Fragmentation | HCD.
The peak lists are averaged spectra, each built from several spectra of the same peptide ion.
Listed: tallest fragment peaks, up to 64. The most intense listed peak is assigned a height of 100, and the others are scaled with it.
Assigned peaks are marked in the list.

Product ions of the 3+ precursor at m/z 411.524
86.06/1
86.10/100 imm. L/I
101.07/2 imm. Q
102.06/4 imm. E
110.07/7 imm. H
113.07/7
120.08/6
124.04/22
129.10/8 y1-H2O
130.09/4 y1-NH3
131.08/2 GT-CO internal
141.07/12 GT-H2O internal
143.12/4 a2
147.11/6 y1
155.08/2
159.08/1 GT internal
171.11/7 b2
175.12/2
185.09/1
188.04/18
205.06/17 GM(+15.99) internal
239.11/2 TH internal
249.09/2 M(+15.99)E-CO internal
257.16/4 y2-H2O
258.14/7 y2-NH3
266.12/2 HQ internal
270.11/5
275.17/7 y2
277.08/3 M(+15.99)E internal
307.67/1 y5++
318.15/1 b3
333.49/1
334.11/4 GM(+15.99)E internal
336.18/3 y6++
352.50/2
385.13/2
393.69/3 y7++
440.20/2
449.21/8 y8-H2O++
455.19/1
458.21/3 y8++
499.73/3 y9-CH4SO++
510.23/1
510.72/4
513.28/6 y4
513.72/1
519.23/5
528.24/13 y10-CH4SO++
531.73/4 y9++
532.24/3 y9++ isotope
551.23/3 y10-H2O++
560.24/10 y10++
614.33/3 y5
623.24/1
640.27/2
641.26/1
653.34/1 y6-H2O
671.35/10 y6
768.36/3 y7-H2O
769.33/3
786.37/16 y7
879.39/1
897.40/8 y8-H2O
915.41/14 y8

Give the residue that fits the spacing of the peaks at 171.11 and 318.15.
A gap of 147.04 fits methionine (M) with oxidation, residue mass 147.04.

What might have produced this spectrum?
IGM(+15.99)EN(+0.98)GTTHQK, 99%

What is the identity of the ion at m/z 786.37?
The ion observed at m/z 786.37 is y7. It represents the last 7 residues (NGTTHQK), charge 1+.

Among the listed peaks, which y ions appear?
y1, y2, y4, y5, y6, y7, y8, y9 and y10.